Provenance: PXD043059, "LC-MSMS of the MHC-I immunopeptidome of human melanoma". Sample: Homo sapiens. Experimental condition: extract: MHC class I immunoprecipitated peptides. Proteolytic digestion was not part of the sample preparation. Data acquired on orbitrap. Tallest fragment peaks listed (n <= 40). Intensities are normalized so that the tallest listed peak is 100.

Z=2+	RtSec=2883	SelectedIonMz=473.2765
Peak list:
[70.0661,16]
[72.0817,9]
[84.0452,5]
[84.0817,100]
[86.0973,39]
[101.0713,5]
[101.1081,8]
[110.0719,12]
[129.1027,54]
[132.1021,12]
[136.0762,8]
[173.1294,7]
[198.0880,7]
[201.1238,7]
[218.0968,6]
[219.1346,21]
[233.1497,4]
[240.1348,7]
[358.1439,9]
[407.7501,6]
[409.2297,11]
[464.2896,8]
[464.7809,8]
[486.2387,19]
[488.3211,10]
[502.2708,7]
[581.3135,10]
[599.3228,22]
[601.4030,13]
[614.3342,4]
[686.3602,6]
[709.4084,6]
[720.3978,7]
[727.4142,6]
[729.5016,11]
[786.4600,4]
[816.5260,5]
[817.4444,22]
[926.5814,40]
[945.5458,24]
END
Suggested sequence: KPMEKISL (0.99)
Formula: C42H76N10O12S; Monoisotopic mass: 944.5365 Da; Share of listed intensity explained: 60%; Species: Homo sapiens; Observed mass: 944.538 Da
Peak assignments: P immonium 70.0661, E-H2O immonium 84.0452, K-NH3 immonium 84.0817, L/I immonium 86.0973, a1 101.1081, y1 132.1021, y2-H2O 201.1238, y2 219.1346, int. PME 358.1439, y7++ 409.2297, b4 486.2387, int. MEKI 502.2708, int. PMEKI 599.3228, b5 614.3342, int. PMEKIS 686.3602, b6-H2O 709.4084, y6 720.3978, b6 727.4142, y7 817.4444, parent 945.5458